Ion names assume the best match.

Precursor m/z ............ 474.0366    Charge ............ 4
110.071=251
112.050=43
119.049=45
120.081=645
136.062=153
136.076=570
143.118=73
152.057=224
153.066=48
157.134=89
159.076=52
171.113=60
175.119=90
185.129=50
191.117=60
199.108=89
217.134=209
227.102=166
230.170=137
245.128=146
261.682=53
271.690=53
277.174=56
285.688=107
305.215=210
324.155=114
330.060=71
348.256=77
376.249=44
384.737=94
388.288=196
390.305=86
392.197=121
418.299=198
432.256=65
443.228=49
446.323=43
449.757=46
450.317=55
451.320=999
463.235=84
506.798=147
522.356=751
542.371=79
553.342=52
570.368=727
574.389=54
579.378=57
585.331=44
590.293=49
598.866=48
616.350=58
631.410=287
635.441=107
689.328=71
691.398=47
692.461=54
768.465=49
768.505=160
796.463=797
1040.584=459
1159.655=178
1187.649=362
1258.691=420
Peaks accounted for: 451.32 = y1 | 796.46 = b4 | 522.36 = y2 | 570.37 = b2 | 120.08 = F immonium | 1040.58 = b6 | 1258.69 = b8 | 1187.65 = b7 | 110.07 = H immonium | 305.22 = tag ion | 217.13 = internal PF-CO | 1159.66 = a7 | 227.10 = internal PE | 245.13 = internal PF | 392.20 = internal PFF | 324.16 = internal PEP | 285.69 = b2++ | 635.44 = y3 | 199.11 = internal PE-CO | 157.13 = internal AL-CO | 463.24 = internal PFFA | 542.37 = a2 | 689.33 = internal PEPFFA | 277.17 = b2-NH3++ | 261.68 = y2++ | 553.34 = b2-NH3 | 185.13 = internal AL | 768.47 = a4
Candidates:
#1 K[TMTpro]HPEPFFALAK[TMTpro], 90%
Mods: a TMTpro tag on K1 and a TMTpro tag on K11
Elemental formula: C79[13C]14H143N17[15N]4O20
Calculated mass: 1892.1169 Da
Error: +0.2 ppm
Matched intensity: 67%
Cleavages seen: 7 of 10
Measured neutral mass: 1892.117 Da
Order not shown by the fragments: K1-H2, P3-E4, P5-F6

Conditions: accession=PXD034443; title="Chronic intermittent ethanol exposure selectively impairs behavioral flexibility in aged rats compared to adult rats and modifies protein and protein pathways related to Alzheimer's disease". The analysed material came from Rattus norvegicus. enzyme=trypsin. Instrument | Q Exactive HF.